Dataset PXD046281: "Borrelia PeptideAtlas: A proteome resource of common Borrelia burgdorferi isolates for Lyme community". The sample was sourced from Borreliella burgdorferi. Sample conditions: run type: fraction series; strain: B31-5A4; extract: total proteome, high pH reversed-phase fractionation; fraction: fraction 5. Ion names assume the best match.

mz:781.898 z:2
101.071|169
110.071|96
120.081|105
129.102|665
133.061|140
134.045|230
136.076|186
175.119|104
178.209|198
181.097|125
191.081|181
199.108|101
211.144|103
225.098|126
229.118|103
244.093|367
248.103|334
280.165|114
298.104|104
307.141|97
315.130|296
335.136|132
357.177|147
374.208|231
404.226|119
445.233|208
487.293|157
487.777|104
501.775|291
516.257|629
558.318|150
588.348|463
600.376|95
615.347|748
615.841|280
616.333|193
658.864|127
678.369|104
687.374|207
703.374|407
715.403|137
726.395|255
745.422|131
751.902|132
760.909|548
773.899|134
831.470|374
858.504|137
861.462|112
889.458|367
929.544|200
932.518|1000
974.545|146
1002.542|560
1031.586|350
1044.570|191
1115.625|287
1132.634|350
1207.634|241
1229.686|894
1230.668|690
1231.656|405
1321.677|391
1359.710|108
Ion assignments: imm(Q) at 101.071, imm(H) at 110.071, y1 at 134.045, imm(Y) at 136.076, y3-18 at 315.130, internal LN(+0.98)Q at 357.177, internal PLY at 374.208, b7^2+ at 445.233, internal PLYL at 487.293, b8^2+ at 501.775, b4 at 516.257, b9^2+ at 558.318, internal PLYLL at 600.376, internal PLYLLN(+0.98) at 715.403, b6 at 726.395, a7 at 861.462, b7 at 889.458, a8 at 974.545, b8 at 1002.542, b9 at 1115.625
Ranked matches:
1. KYSHPLYLLN(+0.98)QAD | 95%
PTMs: deamidation on N10; Calculated monoisotopic mass: 1561.7777 Da; Explained intensity: 28%; Order not fixed by the main ion series: K1-H4, P5-L6, N10-A12